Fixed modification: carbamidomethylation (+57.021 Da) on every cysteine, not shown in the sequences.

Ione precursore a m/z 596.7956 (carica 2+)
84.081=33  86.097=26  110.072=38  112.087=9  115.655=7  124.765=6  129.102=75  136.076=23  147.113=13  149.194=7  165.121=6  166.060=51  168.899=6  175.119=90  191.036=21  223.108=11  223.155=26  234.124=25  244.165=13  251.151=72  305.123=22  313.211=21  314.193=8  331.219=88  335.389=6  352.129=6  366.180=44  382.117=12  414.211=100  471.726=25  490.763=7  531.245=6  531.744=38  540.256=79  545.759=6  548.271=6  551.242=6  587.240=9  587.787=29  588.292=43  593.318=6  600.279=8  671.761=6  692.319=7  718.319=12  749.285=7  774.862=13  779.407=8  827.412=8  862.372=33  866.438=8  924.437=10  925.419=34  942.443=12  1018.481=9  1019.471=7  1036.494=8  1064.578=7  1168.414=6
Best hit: IHDAYFDRR
Estimated probability: 0.99
Alternatives: none close
Theoretical neutral mass: 1191.5785 Da | Matched intensity: 67% | Backbone bonds with an ion: 6 of 8 | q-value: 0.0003 | Species: Psylliodes chrysocephalus | Observed mass: 1191.577 Da
Assigned peaks: y1 at 175.119, y2 at 331.219, y4 at 593.318, y6 at 827.412, y6^2 at 414.211, y7 at 942.443, y7^2 at 471.726, y8^2 at 540.256, b2 at 251.151, b3 at 366.180, b5 at 600.279, b7 at 862.372, b8 at 1018.481, y2-H2O at 313.211, y2-NH3 at 314.193, y7-H2O at 924.437, y7-NH3 at 925.419, y8-H2O^2 at 531.245, y8-NH3^2 at 531.744, a2 at 223.155, precursor-H2O^2 at 587.787, precursor-NH3^2 at 588.292, L/I immonium at 86.097, H immonium at 110.072, R-NH3 immonium at 112.087, Y immonium at 136.076

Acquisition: Organism(s): Psylliodes chrysocephalus. Experimental condition: material: whole body, adult females (pool of 4). Protein cleavage by trypsin. Instrument: Q Exactive, HCD.